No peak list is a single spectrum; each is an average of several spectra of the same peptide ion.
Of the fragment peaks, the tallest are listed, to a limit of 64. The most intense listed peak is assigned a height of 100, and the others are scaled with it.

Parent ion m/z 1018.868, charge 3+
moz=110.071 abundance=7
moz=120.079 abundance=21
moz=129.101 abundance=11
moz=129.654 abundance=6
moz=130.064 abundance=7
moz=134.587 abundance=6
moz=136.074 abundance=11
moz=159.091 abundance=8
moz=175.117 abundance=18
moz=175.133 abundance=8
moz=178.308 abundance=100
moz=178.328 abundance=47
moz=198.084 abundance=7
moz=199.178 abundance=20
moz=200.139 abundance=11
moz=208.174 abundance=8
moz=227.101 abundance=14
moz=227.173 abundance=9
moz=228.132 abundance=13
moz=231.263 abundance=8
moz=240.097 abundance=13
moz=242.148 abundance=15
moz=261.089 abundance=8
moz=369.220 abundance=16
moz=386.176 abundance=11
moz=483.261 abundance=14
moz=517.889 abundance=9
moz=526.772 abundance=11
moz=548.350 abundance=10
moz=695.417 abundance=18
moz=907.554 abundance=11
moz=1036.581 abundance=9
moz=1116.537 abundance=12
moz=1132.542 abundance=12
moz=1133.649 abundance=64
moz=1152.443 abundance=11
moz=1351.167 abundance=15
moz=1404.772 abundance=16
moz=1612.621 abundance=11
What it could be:
1) LQFQALDSTQFATAQGDVPELVLVNPPR, probability 90%
Mods: none; Bonds covered: 10 of 27; Protein: 23S rRNA (uracil(747)-C(5))-methyltransferase RlmC (rlmC, P75817); Position in protein: 283-310; Stretches of unproven order: L1-Q2, F3-Q10, F11-Q15, G16-V18, L21-V22, L23-V24
Fragment ions: 175.117 = y1, 369.220 = y3, 483.261 = y4, 695.417 = y6, 907.554 = y8, 1036.581 = y9, 1133.649 = y10, 1404.772 = y13, 242.148 = b2, 1132.542 = b10, 120.079 = immonium F

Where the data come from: Source species: Escherichia coli. Precursors were fragmented using HCD.